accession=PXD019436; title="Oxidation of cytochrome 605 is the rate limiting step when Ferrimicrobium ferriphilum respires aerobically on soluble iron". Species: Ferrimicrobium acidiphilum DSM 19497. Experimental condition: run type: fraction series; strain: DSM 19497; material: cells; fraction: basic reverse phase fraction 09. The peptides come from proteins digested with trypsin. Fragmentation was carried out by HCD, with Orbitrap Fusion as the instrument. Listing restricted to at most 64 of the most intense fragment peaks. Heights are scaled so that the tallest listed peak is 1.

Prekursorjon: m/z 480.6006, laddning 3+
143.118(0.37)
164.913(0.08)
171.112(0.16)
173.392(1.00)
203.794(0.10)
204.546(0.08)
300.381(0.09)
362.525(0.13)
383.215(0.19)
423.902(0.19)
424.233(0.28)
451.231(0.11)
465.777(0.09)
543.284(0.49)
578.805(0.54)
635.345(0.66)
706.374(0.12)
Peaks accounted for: {"a2": 143.118, "b2": 171.112, "y3": 383.215, "internal-LAHE": 451.231, "y9 2+": 543.284, "y10 2+": 578.805, "y11 2+": 635.345, "y6": 706.374}
Assignment: AVLAHELSHVAHR
Match confidence: strong, 90%
Molecular formula: C63H102N22O17
Mass error: +0.4 ppm
Intensity explained: 56%
Cleavages seen: 5 of 12
Protein's organism: Ferrimicrobium acidiphilum
Precursor neutral mass: 1438.780 Da
Peptide ends: one end was not made by the enzyme
Residues the ladder does not order: A1-V2, H5-L7, S8-V10, A11-R13